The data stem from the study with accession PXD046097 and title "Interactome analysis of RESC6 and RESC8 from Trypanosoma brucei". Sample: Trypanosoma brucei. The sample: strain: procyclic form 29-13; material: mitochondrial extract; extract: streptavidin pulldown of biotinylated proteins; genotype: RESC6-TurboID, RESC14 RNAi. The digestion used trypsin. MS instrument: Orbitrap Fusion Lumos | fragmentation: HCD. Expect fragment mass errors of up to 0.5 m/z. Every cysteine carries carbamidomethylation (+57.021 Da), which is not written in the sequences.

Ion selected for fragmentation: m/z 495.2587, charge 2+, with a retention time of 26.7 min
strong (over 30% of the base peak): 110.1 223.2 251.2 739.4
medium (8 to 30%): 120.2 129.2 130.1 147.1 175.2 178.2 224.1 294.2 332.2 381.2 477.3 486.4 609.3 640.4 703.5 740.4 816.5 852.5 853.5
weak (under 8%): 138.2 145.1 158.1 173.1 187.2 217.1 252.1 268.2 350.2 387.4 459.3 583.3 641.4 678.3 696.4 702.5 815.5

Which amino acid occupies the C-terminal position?
Lysine, K.

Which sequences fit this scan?
HIVGSDSFK
P(correct): 99%

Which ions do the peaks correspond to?
m/z 120.2: Imm-F
m/z 129.2: y1-18
m/z 147.1: y1
m/z 223.2: a2
m/z 251.2: b2
m/z 294.2: y2
m/z 332.2: b3-18
m/z 350.2: b3
m/z 381.2: y3
m/z 486.4: precursor-18^2+
m/z 583.3: y5
m/z 609.3: b6
m/z 640.4: y6
m/z 641.4: y6 isotope
m/z 678.3: b7-18
m/z 696.4: b7
m/z 739.4: y7
m/z 740.4: y7 isotope
m/z 815.5: a8
m/z 852.5: y8
m/z 853.5: y8 isotope